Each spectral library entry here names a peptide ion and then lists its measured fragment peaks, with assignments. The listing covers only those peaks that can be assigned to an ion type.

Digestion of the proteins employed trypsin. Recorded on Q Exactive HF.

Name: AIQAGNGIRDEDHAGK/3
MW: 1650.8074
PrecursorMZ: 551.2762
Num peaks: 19
129.103 13 y1-H2O
147.113 9 y1
157.134 100 a2
185.129 24 b2
204.135 14 y2
209.104 10 int HA
275.172 18 y3
313.188 8 b3
412.233 11 y4
527.256 9 y5
597.277 7 y11-H2O^2+
626.300 7 y12-NH3^2+
634.810 19 y12^2+
661.313 8 y13-H2O^2+
670.320 27 y13^2+
725.347 16 y14-H2O^2+
725.842 45 y14-NH3^2+
734.348 32 y14^2+
734.852 39 y14^2+ isotope
Chance of being right: 99%

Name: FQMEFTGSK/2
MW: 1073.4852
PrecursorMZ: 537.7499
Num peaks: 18
120.081 100 imm. F
129.102 11 y1-H2O
130.087 2 y1-NH3
147.113 6 y1
216.134 2 y2-H2O
234.145 5 y2
249.124 2 int FT
259.108 9 b2-NH3
261.092 3 int ME
276.134 14 b2
291.166 10 y3
392.215 12 y4
455.211 4 y8-H2O^2+
650.318 3 y6-H2O
668.329 9 y6
781.352 2 y7-H2O
799.367 27 y7
910.399 12 y8-NH3
Chance of being right: 99%